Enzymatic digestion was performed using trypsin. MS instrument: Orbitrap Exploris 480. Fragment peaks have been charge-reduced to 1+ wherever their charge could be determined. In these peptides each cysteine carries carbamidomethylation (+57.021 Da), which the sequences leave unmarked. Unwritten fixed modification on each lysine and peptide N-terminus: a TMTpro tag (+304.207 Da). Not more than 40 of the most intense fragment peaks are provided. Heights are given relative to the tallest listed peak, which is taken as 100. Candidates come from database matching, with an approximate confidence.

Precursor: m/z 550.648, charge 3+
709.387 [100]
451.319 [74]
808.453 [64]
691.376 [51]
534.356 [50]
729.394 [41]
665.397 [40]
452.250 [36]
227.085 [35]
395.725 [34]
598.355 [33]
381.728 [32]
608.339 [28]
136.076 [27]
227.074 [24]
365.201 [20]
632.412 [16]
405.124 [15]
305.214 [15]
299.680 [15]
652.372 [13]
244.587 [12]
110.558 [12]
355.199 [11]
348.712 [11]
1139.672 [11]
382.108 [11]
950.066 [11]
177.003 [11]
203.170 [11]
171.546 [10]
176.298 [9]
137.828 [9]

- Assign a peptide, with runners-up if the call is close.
  1) M[Oxidation]VGTVIMM[Oxidation]K (0.99)

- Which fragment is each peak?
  [(299.680, "y(2)^2"), (305.214, "tag ion"), (365.201, "y(3)^2"), (451.319, "y(1)"), (452.250, "b(1)"), (534.356, "y(2)-CH4SO"), (598.355, "y(2)"), (608.339, "b(3)"), (665.397, "y(3)-CH4SO"), (691.376, "b(4)-H2O"), (709.387, "b(4)"), (729.394, "y(3)"), (808.453, "b(5)")]

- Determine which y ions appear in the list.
  y1, y2 and y3.

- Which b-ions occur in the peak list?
  b1, b3, b4 and b5.

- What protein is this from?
  Visinin-like protein 1 (Vsnl1, P62762), residues 131 to 139.

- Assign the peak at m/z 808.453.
  m/z 808.453 = b(5); the first 5 residues (MVGTV), charge 1+.